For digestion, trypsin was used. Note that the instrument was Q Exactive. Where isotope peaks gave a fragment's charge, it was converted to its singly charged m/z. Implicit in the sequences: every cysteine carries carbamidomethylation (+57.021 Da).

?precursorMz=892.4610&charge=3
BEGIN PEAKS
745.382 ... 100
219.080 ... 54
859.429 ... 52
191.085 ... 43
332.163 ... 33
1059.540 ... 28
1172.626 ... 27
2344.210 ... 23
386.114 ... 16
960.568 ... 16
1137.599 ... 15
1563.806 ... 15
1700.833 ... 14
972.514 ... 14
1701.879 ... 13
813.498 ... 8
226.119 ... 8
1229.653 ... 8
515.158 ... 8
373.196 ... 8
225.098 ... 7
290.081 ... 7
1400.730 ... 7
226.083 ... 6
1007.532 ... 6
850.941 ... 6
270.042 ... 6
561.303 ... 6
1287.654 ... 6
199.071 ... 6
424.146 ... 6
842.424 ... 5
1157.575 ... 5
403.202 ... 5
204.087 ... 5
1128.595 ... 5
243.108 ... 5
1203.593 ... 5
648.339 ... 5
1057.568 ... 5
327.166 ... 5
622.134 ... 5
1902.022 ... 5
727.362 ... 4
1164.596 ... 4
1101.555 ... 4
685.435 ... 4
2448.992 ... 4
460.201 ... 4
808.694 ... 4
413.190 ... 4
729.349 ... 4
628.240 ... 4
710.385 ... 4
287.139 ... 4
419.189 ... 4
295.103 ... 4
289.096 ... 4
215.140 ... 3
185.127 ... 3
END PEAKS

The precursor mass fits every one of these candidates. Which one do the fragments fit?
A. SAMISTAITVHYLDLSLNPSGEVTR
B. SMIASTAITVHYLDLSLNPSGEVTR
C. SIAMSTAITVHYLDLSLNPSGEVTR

SMIASTAITVHYLDLSLNPSGEVTR (B). Match counts for b and y ions: 15 for A, 18 for B and 15 for C.

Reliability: 99%
Fragment ions:
185.127	internal IA
191.085	a(2)
215.140	internal IT
219.080	b(2)
332.163	b(3)
373.196	y(7)^2
403.202	b(4)
561.303	y(5)
648.339	y(6)
727.362	y(7)-H2O
745.382	y(7)
842.424	y(15)-NH3^2
850.941	y(15)^2
859.429	y(8)
972.514	y(9)
1007.532	y(18)^2
1059.540	y(10)
1128.595	y(21)-NH3^2
1172.626	y(11)
1287.654	y(12)
1400.730	y(13)
1563.806	y(14)
1700.833	y(15)
2344.210	y(22)